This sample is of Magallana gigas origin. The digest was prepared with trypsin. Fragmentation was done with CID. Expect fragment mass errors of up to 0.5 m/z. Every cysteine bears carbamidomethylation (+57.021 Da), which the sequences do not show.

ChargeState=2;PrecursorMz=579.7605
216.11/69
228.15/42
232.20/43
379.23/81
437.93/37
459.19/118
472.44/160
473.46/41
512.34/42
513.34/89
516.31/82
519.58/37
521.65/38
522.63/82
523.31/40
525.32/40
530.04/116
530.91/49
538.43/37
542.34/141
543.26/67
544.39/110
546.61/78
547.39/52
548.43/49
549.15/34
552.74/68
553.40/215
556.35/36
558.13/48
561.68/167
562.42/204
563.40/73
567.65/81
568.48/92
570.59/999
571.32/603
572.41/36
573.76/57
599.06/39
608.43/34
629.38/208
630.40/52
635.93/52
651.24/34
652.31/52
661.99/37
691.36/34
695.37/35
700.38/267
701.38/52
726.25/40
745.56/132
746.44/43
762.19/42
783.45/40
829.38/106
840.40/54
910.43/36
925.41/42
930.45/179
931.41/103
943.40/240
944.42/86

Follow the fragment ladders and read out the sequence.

With a charge of 2+, the precursor at m/z 579.7605 amounts to 1157.506 Da as a neutral molecule.

y ladder (C-terminus first), start = water + proton (19.018):
y2 232.20: +213.18 = a gap, perhaps G + R, or N + V
y3 379.23: +147.03 = F
y4 542.34: +163.11 = Y
y5 629.38: +87.04 = S
y6 700.38: +71.00 = A
y7 829.38: +129.00 = E
y8 943.40: +114.02 = N
MH+ - last y ion: 215.11 = a gap, perhaps K/Q + S, or N + T

With a proton (1.007) as the starting point, the b ladder from the N-terminus reads:
b2 216.11: +215.10 = a gap, perhaps K/Q + S, or N + T
b4 459.19: +243.08 = a gap, perhaps D + K/Q, or E + N, or G + W, or R + S

These steps get as far as {215.10}NEASYF{213.18}, leaving the gaps open.

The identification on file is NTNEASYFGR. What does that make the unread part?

The gap of 215.10 is NT, calculated 215.091.
The gap of 213.18 is GR, calculated 213.123.
The whole peptide comes to 1157.510 Da, against 1157.506 measured.

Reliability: near certain
Marked peaks:
* 232.20 = y2
* 379.23 = y3
* 542.34 = y4
* 629.38 = y5
* 700.38 = y6
* 829.38 = y7
* 943.40 = y8
* 472.44 = y8++
* 216.11 = b2
* 459.19 = b4
* 525.32 = y4-NH3
* 925.41 = y8-H2O
* 910.43 = b8-NH3
* 570.59 = precursor-H2O++
* 543.26 = y4 isotope
* 630.40 = y5 isotope
* 701.38 = y6 isotope
* 944.42 = y8 isotope